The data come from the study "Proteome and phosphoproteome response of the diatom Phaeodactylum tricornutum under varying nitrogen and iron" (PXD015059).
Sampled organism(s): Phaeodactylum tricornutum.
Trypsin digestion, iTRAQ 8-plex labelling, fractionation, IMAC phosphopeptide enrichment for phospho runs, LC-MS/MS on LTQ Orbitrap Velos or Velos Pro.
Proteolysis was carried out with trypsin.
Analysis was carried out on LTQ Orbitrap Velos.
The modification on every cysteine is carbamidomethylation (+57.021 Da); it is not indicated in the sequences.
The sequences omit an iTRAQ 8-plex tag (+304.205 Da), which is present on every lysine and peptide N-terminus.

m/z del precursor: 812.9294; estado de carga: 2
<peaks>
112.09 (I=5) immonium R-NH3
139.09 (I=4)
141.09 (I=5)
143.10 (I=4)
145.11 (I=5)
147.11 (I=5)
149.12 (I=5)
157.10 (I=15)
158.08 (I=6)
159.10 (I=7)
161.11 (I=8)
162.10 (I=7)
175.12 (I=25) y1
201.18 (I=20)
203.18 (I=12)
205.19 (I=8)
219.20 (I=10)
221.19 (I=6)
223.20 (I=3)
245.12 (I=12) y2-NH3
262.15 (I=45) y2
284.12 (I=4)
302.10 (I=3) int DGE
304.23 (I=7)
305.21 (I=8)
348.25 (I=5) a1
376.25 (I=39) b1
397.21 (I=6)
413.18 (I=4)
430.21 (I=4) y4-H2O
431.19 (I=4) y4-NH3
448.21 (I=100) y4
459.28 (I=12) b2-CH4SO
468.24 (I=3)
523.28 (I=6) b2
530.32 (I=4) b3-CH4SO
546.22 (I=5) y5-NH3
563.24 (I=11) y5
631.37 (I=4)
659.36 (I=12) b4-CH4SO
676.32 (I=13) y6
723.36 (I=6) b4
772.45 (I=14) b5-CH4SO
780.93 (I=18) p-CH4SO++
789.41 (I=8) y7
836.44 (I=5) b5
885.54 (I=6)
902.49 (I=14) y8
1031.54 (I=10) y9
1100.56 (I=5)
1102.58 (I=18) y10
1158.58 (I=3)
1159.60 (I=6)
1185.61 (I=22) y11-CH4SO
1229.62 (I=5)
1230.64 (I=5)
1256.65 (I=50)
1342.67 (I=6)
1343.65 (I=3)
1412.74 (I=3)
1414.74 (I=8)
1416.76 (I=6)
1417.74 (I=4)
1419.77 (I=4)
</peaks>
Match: AM[+15.9949]AELILDGESR 99%
Modified residues: oxidation on M2
Formula: C61[13C]7H117N18[15N]O24S
Theoretical neutral mass: 1623.8445 Da
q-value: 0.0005
Protein: FAD dependent oxidoreductase domain-containing protein (PHATRDRAFT_44549, B7FUG9)
Position in protein: 398-409
Protein's organism: Phaeodactylum tricornutum
Observed mass: 1623.844 Da
Residues whose order the peaks leave open: G9-E10